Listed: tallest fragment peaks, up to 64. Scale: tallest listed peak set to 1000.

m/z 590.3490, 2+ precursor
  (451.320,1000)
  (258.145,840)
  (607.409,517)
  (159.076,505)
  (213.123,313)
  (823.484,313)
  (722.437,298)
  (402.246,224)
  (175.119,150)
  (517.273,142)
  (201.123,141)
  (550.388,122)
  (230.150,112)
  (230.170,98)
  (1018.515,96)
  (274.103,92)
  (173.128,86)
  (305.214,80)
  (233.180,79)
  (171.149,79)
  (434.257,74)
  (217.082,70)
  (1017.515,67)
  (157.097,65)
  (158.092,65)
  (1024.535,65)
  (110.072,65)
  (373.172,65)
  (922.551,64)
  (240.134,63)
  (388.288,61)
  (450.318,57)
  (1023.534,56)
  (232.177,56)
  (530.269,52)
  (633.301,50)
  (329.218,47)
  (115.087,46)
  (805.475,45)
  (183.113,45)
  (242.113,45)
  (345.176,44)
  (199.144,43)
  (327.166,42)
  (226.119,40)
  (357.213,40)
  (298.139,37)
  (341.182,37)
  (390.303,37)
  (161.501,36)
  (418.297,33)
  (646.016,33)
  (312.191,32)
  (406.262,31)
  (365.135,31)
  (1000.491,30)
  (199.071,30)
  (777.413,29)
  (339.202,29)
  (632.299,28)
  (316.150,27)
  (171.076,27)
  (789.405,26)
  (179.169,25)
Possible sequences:
1) TGVVTDGVK(+304.21), 99%
PTMs: a TMTpro tag on K9 | Molecular formula: C45[13C]7H91N11[15N]2O17 | Theoretical neutral mass: 1178.6831 Da | Precursor mass error: +0.3 ppm | Bond coverage: 7 of 8 | Protein's organism: Homo sapiens | Precursor neutral mass: 1178.683 Da
Peaks accounted for: 157.097 int GV; 159.076 b2; 171.149 int VV-CO; 173.128 int VT-CO; 183.113 int VT-H2O; 199.071 int TD-H2O; 199.144 int VV; 201.123 int VT; 217.082 int TD; 230.150 a3; 240.134 b3-H2O; 258.145 b3; 274.103 int TDG; 298.139 int VTD-H2O; 305.214 tag ion; 316.150 int VTD; 329.218 a4; 339.202 b4-H2O; 357.213 b4; 373.172 int VTDG; 451.320 y1; 550.388 y2; 607.409 y3; 722.437 y4; 805.475 y5-H2O; 823.484 y5; 922.551 y6

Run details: The sample originates from Homo sapiens. The sample: strain: HEK293; material: cells; fraction: 2. Protease used: trypsin. MS instrument: Q Exactive | fragmentation: HCD.